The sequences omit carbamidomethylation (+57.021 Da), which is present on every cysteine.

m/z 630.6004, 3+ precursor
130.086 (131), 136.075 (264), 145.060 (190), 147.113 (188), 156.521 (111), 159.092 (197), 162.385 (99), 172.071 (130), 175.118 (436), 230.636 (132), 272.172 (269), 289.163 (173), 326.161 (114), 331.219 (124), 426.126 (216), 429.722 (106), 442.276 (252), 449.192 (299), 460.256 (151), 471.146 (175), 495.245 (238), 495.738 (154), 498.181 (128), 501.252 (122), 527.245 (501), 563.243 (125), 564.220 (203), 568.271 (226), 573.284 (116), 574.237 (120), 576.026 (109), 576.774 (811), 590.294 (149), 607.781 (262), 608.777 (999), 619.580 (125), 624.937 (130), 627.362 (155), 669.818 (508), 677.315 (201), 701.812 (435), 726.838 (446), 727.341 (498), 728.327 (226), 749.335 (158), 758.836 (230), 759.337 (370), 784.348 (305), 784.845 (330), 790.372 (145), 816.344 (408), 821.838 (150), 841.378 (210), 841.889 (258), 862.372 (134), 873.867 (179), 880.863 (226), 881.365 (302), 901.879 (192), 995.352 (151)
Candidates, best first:
1. SGNDNWYM[+15.9949]LSMDERR	0.55
2. SGNDNWYMLSM[+15.9949]DERR	0.40
Same sequence; the site is what is uncertain.
Protein's organism: Bacillus atrophaeus | Neutral mass: 1888.779 Da
Peak labels for the leading candidate:
- 136.08: immonium Y
- 145.06: b(2)+
- 159.09: immonium W
- 175.12: y(1)+
- 230.64: y(3)++
- 331.22: y(2)+
- 460.26: y(3)+
- 471.15: b(5)-NH3+
- 495.25: y(8)-CH4SO++
- 527.25: y(8)++
- 576.77: y(9)-CH4SO++
- 608.78: y(9)++
- 669.82: y(10)-CH4SO++
- 701.81: y(10)++
- 726.84: y(11)-CH4SO++
- 727.34: y(11)-CH4SO++ isotope
- 758.84: y(11)++
- 759.34: y(11)++ isotope
- 784.35: y(12)-CH4SO++
- 784.85: y(12)-CH4SO++ isotope
- 816.34: y(12)++
- 901.88: y(14)++

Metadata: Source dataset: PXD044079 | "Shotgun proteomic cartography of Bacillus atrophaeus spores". Species of origin: Bacillus atrophaeus ATCC 9372. Experimental condition: strain: ATCC 9372; material: spores; extract: SDS-PAGE single band, trypsin digest. Proteolysis was carried out with trypsin. The experiment used Q Exactive HF as its mass spectrometer.